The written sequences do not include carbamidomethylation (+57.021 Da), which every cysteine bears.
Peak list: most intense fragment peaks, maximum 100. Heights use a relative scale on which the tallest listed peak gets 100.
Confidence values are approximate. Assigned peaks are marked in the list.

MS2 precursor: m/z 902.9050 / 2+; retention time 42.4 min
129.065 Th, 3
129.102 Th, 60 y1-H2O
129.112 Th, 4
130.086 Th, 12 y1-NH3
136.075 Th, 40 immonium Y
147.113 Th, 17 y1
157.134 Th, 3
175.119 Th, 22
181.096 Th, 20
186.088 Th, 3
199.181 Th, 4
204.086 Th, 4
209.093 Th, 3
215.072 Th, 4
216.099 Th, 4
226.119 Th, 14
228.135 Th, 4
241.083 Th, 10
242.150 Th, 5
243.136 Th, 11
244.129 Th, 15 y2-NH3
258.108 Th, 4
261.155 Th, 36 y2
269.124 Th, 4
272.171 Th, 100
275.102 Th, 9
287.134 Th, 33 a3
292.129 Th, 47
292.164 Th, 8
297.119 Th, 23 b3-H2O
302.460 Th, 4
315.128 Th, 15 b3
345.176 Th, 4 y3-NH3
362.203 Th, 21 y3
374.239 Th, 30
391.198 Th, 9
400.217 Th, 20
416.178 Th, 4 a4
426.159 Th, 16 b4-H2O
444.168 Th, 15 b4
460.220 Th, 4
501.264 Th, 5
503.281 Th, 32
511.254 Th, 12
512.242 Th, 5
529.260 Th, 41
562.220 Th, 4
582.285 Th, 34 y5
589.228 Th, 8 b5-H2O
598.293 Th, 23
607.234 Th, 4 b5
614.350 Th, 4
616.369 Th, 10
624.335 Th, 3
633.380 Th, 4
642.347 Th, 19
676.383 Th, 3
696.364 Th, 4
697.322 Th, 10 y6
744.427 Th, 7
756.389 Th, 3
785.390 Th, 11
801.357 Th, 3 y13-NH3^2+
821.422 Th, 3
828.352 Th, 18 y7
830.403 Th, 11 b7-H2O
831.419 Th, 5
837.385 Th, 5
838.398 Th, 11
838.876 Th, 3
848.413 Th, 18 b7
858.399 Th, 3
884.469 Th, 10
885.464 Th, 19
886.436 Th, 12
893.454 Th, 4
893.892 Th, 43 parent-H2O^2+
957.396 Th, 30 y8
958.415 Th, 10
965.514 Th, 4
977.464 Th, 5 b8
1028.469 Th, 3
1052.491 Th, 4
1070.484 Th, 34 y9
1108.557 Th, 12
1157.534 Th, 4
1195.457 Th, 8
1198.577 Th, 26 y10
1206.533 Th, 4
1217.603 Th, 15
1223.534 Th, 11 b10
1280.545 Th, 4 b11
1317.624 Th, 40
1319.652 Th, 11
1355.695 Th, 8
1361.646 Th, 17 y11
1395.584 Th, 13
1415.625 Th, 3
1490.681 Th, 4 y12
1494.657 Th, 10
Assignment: EGQEYKIEMDGYTNK, probability 99%
PTMs: none
Precursor mass error: -1.7 ppm
Share of listed intensity explained: 43%
Bond coverage: 12 of 14
Species: Nasonia vitripennis
Neutral mass: 1803.795 Da

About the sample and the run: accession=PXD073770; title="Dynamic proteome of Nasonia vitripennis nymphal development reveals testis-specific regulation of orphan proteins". The sample was obtained from Nasonia vitripennis. Proteolysis was carried out with trypsin. Instrument for these spectra: Q Exactive HF.